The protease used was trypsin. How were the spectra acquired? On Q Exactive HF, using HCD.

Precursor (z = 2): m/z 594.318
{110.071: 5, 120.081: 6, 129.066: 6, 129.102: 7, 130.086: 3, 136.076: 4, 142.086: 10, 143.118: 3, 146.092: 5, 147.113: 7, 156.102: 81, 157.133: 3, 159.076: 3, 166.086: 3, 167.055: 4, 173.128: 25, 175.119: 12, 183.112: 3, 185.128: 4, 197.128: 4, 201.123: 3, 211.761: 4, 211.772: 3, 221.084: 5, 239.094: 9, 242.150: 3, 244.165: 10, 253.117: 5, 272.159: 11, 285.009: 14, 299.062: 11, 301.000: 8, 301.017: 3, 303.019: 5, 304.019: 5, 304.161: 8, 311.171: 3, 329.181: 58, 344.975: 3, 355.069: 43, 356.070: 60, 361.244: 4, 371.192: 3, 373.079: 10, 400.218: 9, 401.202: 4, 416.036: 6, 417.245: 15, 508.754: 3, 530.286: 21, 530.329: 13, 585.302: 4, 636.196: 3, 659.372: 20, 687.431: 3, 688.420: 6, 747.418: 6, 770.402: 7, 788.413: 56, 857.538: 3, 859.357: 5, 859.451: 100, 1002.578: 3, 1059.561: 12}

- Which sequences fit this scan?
  GAK(+72.02)AEEILER, 0.90

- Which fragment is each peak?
  129.066 b2; 175.119 y1; 244.165 AK(+72.02)-CO internal; 272.159 AK(+72.02) internal; 304.161 y2; 311.171 b3-H2O; 329.181 b3; 400.218 b4; 401.202 K(+72.02)AE internal; 417.245 y3; 530.286 y8²⁺; 530.329 y4; 659.372 y5; 770.402 y6-H2O; 788.413 y6; 859.451 y7; 1059.561 y8

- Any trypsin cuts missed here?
  There are none.